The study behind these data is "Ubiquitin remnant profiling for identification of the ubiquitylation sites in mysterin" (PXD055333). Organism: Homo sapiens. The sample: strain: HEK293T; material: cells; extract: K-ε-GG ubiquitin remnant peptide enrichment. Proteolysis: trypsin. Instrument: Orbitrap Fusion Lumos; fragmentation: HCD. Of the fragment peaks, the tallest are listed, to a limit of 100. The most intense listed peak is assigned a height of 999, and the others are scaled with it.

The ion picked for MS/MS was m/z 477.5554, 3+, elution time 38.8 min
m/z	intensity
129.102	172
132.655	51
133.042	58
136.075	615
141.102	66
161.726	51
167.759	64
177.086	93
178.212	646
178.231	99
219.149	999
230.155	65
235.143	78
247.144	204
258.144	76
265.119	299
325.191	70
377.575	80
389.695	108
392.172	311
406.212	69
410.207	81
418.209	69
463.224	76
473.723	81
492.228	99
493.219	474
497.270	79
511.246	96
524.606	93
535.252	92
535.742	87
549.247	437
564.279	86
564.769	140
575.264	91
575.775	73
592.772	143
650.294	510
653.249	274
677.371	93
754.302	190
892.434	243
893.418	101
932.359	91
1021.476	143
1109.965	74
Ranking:
- YGK(+114.04)LTTC(+57.02)TGC(+57.02)R [almost certain]
Formula: C57H95N19O20S2
Error: +0.1 ppm
Cleavages seen: 5 of 10
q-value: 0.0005
Protein: Zinc finger MYM-type protein 2 (ZMYM2, Q9UBW7)
Taxon: Homo sapiens
Observed mass: 1429.644 Da
Residues whose order the peaks leave open: Y1-K3, L4-T5, G9-R11
Peak identities: 133.042 Imm-C(cam); 136.075 Imm-Y; 392.172 y3; 463.224 b3; 493.219 y4; 511.246 b8-H2O++; 653.249 y5; 677.371 b5; 754.302 y6; 1021.476 b8-H2O